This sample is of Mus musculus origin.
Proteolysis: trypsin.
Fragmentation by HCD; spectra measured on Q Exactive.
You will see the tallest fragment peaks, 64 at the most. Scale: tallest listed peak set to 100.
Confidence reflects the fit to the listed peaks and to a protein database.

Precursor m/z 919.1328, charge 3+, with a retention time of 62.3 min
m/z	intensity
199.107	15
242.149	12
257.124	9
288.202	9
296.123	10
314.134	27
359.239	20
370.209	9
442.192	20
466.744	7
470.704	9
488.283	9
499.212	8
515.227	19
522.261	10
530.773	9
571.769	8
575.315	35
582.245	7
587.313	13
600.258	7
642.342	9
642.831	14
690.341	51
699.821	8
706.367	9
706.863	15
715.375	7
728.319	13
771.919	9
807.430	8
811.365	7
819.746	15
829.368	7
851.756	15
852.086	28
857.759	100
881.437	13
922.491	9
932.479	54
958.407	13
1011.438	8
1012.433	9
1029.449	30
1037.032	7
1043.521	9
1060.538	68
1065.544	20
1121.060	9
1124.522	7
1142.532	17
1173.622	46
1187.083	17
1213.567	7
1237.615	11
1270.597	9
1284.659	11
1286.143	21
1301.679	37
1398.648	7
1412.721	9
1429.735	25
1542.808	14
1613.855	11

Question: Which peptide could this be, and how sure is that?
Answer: IAPTDQGTQTEALQQLQK(gg)DSEAIR (near certain)

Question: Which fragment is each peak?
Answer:
857.759: y22+++
1060.538: y8+
932.479: y7+
690.341: y6+
1173.622: y9+
1301.679: y10+
575.315: y5+
314.134: int(PTD)
1429.735: y11+
1286.143: y22++
359.239: y3+
442.192: int(PTDQ)
1065.544: y18++
1142.532: b11+
1187.083: y20++
199.107: int(PT)
706.863: y11-NH3++
1542.808: y12+
642.831: y10-NH3++
587.313: y9++
881.437: y23+++
242.149: int(LQ)
1613.855: y13+
1284.659: y10-NH3+
1237.615: y21++
522.261: y8-NH3++
296.123: int(PTD-H2O)
771.919: y12++
257.124: int(QQ)
370.209: int(LQQ)
288.202: y2+
642.342: y10-H2O++
530.773: y8++
1121.060: y19-NH3++
1412.721: y11-NH3+
488.283: y4+
706.367: y11-H2O++
922.491: y15++
1043.521: y8-NH3+
807.430: y13++
499.212: int(PTDQG)
1037.032: y17++
1213.567: b12+
466.744: y7++
600.258: int(PTDQGT)
715.375: y11++
1124.522: b11-H2O+